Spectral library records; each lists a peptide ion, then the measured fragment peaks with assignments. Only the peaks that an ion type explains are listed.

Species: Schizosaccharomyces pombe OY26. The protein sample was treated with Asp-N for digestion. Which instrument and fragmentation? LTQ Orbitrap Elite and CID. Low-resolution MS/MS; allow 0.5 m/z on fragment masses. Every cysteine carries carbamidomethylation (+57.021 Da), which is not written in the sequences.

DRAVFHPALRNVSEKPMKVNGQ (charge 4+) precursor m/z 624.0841
(363.99 m/z, 18) b6++
(545.14 m/z, 12) y5+
(574.69 m/z, 100) b15+++
(589.34 m/z, 35) b5+
(590.26 m/z, 83) y16+++
(676.40 m/z, 10) y6+
(689.10 m/z, 10) b12++
(726.48 m/z, 81) b6+
(727.56 m/z, 21) b6+ iso1
(732.48 m/z, 9) b13++
(773.40 m/z, 87) y7+
(774.44 m/z, 42) y7+ iso1
(783.54 m/z, 58) b21+++
(797.28 m/z, 82) b14++
(861.05 m/z, 46) b15++
(884.55 m/z, 28) y16++ or y8-NH3+
Probability: 99%

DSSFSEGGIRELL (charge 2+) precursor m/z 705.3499
(530.33 m/z, 89) y4+
(583.21 m/z, 61) b11++
(639.93 m/z, 82) b12++
(643.43 m/z, 25) y5+
(757.35 m/z, 100) y7+
(767.26 m/z, 27) b8+
(880.18 m/z, 25) b9+
(886.48 m/z, 35) y8+
(973.44 m/z, 47) y9+
(1036.37 m/z, 30) b10+
(1165.38 m/z, 52) b11+
Probability: 99%

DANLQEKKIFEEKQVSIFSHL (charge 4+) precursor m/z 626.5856
(503.37 m/z, 19) y4+
(594.51 m/z, 34) y10++ or b10++
(732.79 m/z, 100) y12++
(789.11 m/z, 28) y13++
(802.40 m/z, 27) y7+
Probability: 99%

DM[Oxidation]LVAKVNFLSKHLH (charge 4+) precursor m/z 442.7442
(263.04 m/z, 8) b2+
(376.08 m/z, 7) b3+
(465.27 m/z, 57) y12+++
(502.96 m/z, 100) y13+++
(517.48 m/z, 51) b9++ or y4-NH3+
(546.38 m/z, 17) b5+
Probability: 99%